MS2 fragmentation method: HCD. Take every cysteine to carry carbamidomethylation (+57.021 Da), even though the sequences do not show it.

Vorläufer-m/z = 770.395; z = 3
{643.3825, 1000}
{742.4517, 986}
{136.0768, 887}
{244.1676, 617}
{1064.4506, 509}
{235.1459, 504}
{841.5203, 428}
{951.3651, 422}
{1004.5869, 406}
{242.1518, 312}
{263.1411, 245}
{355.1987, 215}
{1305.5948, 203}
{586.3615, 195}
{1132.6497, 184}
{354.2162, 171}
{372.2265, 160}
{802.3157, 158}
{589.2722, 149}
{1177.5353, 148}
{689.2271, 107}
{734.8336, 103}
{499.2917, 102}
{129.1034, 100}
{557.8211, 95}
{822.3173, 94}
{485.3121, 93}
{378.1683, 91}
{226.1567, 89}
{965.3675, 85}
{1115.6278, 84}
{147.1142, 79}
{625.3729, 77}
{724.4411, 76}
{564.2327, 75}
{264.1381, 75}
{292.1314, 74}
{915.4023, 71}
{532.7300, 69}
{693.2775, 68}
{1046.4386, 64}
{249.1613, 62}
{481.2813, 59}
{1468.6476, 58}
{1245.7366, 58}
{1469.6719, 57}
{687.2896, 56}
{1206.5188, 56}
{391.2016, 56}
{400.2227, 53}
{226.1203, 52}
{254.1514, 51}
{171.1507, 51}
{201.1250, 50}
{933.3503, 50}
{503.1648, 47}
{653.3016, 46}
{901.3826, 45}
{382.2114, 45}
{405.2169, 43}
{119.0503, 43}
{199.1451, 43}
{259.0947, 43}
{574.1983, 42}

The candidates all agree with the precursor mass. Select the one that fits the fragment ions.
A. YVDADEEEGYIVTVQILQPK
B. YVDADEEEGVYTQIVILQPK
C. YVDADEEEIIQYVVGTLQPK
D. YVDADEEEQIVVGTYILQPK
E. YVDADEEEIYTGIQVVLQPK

YVDADEEEIIQYVVGTLQPK, option C. Matching b and y ions: 10 for A, 10 for B, 21 for C, 10 for D and 12 for E.

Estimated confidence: 0.99
Matched peaks: y1 (147.1142), y2 (244.1676), y3 (372.2265), y4 (485.3121), y5 (586.3615), y6 (643.3825), y7 (742.4517), y8 (841.5203), y9 (1004.5869), y10 (1132.6497), y11 (1245.7366), b2 (263.1411), b3 (378.1683), b5 (564.2327), b6 (693.2775), b7 (822.3173), b8 (951.3651), b9 (1064.4506), b10 (1177.5353), b11 (1305.5948), b12 (1468.6476), y1-H2O (129.1034), y2-H2O (226.1567), y3-H2O (354.2162), y3-NH3 (355.1987), y6-H2O (625.3729), y7-H2O (724.4411), y10-NH3 (1115.6278), y10-H2O^2 (557.8211), b8-H2O (933.3503), b9-H2O (1046.4386), a2 (235.1459), internal-VV-CO (171.1507), internal-VV (199.1451), internal-QP (226.1203), internal-IQ (242.1518), internal-EE (259.0947), internal-QY-CO (264.1381), internal-QY (292.1314), internal-QYV (391.2016), internal-GTLQ (400.2227), internal-IQY (405.2169), internal-DEEE (503.1648), imm. Y (136.0768)